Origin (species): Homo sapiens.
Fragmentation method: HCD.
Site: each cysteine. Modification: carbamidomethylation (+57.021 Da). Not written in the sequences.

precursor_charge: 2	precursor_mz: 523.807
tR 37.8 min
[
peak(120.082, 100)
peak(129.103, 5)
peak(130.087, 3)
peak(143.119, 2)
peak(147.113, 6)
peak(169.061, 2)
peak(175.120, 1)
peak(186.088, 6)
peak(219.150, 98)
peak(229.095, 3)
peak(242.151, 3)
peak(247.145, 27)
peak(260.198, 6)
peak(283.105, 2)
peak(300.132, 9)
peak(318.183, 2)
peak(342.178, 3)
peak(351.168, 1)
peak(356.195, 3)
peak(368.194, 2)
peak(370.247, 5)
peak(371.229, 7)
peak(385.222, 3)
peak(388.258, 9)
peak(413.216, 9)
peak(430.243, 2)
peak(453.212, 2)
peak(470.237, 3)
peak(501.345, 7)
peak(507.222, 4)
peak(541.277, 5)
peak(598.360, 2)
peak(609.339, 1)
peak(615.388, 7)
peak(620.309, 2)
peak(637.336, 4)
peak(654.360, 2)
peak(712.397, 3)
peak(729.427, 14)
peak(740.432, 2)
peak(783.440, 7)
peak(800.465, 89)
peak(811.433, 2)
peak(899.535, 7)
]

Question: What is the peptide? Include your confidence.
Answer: FVANNLQLK
Confidence in the match: 0.99
Lower-ranked matches: -

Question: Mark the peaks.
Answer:
y(1): 147.113
y(2): 260.198
y(3): 388.258
y(4): 501.345
y(5): 615.388
y(6): 729.427
y(7): 800.465
y(8): 899.535
b(2): 247.145
b(3): 318.183
y(1)-H2O: 129.103
y(1)-NH3: 130.087
y(3)-H2O: 370.247
y(3)-NH3: 371.229
y(5)-NH3: 598.360
y(6)-NH3: 712.397
y(7)-NH3: 783.440
a(2): 219.150
int. AN: 186.088
int. NN: 229.095
int. LQ: 242.151
int. ANN: 300.132
int. NNL: 342.178
int. NLQ: 356.195
int. ANNL: 413.216
int. NNLQ: 470.237
immonium F: 120.082